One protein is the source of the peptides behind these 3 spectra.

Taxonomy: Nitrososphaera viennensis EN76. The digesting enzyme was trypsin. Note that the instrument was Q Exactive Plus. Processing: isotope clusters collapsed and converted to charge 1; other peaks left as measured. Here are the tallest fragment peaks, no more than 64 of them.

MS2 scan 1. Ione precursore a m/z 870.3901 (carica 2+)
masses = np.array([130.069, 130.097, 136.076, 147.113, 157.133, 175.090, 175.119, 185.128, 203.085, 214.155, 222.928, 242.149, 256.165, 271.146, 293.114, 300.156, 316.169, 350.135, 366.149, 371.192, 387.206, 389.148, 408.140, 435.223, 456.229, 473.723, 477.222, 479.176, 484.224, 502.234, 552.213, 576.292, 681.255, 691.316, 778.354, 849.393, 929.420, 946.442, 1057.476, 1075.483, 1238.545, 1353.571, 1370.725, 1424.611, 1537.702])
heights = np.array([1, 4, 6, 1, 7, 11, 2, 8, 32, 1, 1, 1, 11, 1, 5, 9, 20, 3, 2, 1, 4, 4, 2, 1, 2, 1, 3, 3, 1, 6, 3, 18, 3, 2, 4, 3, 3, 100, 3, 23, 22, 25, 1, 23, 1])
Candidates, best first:
1. MAIADYEPASDVGNMR (secure, 99%)
What each peak is:
136.076  imm Y
157.133  internal AI-CO
175.090  a2
175.119  y1
185.128  internal AI
203.085  b2
256.165  internal AIA
293.114  internal YE
300.156  internal IAD
316.169  b3
350.135  internal ADY
371.192  internal AIAD
387.206  b4
408.140  internal DYE
473.723  y9++
477.222  y4
479.176  internal ADYE
484.224  b5-H2O
502.234  b5
576.292  y5
691.316  y6
778.354  y7
849.393  y8
929.420  y9-NH3
946.442  y9
1057.476  y10-H2O
1075.483  y10
1238.545  y11
1353.571  y12
1424.611  y13
1537.702  y14

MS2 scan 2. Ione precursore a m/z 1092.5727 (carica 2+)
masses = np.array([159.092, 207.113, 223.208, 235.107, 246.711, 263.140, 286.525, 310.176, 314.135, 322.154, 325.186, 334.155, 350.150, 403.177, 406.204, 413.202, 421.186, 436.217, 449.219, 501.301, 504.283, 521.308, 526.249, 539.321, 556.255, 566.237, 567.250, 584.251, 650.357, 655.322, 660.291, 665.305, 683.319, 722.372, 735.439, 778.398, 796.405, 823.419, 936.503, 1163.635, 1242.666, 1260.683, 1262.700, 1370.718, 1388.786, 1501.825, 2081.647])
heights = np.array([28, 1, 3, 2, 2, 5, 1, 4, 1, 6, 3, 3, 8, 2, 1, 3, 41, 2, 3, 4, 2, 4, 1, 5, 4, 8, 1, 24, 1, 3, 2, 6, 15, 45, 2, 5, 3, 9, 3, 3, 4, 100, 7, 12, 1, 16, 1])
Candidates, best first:
1. SFWYVLQPGGILTPVSEYK (secure, 99%)
What each peak is:
159.092  imm W
207.113  a2
235.107  b2
263.140  internal YV
310.176  y2
322.154  internal WY-CO
325.186  internal PGGI
334.155  internal FW
350.150  internal WY
403.177  b3-H2O
413.202  internal PVSE
421.186  b3
449.219  internal WYV
504.283  internal YVLQ
526.249  y4
539.321  internal PGGILT
556.255  a4
566.237  b4-H2O
584.251  b4
655.322  a5
665.305  b5-H2O
683.319  b5
722.372  y6
778.398  b6-H2O
796.405  b6
823.419  y7
936.503  y8
1163.635  y11
1242.666  y12-H2O
1260.683  y12
1370.718  y13-H2O
1501.825  y14

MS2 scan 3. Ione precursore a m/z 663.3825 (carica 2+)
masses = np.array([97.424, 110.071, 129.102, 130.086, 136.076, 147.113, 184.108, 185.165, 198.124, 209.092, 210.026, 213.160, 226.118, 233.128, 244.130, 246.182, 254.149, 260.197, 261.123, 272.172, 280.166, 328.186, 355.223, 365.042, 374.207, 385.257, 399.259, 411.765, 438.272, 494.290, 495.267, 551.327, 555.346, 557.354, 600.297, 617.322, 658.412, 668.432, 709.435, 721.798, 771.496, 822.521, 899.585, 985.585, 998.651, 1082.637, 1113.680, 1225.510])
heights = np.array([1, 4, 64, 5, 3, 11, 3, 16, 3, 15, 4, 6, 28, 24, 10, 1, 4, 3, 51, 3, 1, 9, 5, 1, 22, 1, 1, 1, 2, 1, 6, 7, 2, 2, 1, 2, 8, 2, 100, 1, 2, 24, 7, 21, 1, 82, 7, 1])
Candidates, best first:
1. DKPYLPLNLPR (secure, 99%)
What each peak is:
136.076  imm Y
226.118  b2-H2O
233.128  internal PY-CO
244.130  b2
261.123  internal PY
272.172  y2
355.223  y6++
374.207  internal PYL
385.257  y3
411.765  y7++
438.272  internal LPLN
709.435  y6
822.521  y7
985.585  y8
1082.637  y9

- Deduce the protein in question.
  Threonine--tRNA ligase (thrS, A0A060HL75).

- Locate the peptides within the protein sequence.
  SFWYVLQPGGILTPVSEYK (169-187), MAIADYEPASDVGNMR (222-237), DKPYLPLNLPR (613-623).

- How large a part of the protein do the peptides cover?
  46/633 residues (7%).